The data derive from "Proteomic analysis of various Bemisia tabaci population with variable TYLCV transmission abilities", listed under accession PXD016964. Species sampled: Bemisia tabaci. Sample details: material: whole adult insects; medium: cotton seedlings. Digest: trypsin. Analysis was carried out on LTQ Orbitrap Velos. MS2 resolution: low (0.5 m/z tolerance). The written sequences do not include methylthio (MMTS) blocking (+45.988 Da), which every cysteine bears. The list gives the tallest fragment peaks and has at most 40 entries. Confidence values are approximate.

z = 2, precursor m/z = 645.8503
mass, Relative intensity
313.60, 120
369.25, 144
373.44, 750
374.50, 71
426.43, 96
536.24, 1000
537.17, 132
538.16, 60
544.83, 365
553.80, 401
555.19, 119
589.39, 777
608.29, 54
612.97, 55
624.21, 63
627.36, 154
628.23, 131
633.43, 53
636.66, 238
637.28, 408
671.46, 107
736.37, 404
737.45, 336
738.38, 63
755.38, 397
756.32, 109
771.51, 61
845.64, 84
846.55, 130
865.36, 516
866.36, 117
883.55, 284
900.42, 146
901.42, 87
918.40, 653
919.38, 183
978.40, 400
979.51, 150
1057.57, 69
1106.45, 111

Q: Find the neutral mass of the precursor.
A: With 1.00728 as the proton mass, (m/z − 1.00728) × 2 = 1289.686 Da.

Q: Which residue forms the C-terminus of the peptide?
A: Lysine, written K.

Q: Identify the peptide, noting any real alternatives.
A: LAQIESLYPEK
Probability: 99%

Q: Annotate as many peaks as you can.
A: 536.24 [y(4)], 537.17 [y(4) 13C], 553.80 [y(9)++], 555.19 [b(5)], 589.39 [y(10)++], 624.21 [b(6)-H2O], 637.28 [parent-H2O++], 736.37 [y(6)], 755.38 [b(7)], 756.32 [b(7) 13C], 865.36 [y(7)], 866.36 [y(7) 13C], 900.42 [b(8)-H2O], 918.40 [b(8)], 919.38 [b(8) 13C], 978.40 [y(8)], 979.51 [y(8) 13C], 1106.45 [y(9)]

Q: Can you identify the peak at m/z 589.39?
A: m/z 589.39 corresponds to y(10)++, i.e. the last 10 residues (AQIESLYPEK), charge 2+.

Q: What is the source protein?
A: Myofilin (BEMITA_LOCUS5618, A0A9P0A7T8), residues 139 to 149.

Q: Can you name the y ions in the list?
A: y4, y6, y7, y8, y9 and y10.